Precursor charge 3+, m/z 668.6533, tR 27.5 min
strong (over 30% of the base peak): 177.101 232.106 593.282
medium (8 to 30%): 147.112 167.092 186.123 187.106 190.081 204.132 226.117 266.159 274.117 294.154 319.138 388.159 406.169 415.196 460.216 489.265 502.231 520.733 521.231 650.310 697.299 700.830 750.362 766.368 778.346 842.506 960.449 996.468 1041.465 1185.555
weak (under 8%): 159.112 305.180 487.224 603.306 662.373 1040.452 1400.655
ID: [+57.0215]-FNSVVTNPQGHYNPSTGK
Estimated confidence: leaning, 70%
Peak labels:
m/z 147.112: y1
m/z 177.101: a1
m/z 186.123: y2-H2O
m/z 187.106: y2-NH3
m/z 204.132: y2
m/z 226.117: int. PQ
m/z 305.180: y3
m/z 319.138: b2
m/z 388.159: b3-H2O
m/z 406.169: b3
m/z 487.224: b4-H2O
m/z 489.265: y5
m/z 593.282: y11++
m/z 603.306: y6
m/z 650.310: y12++
m/z 697.299: int. PQGHYN
m/z 700.830: y13++
m/z 750.362: y14++
m/z 766.368: y7
m/z 960.449: y9
m/z 1185.555: y11
m/z 1400.655: y13

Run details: Proteolysis was carried out with trypsin. Spectra from Q Exactive, fragmentation method HCD.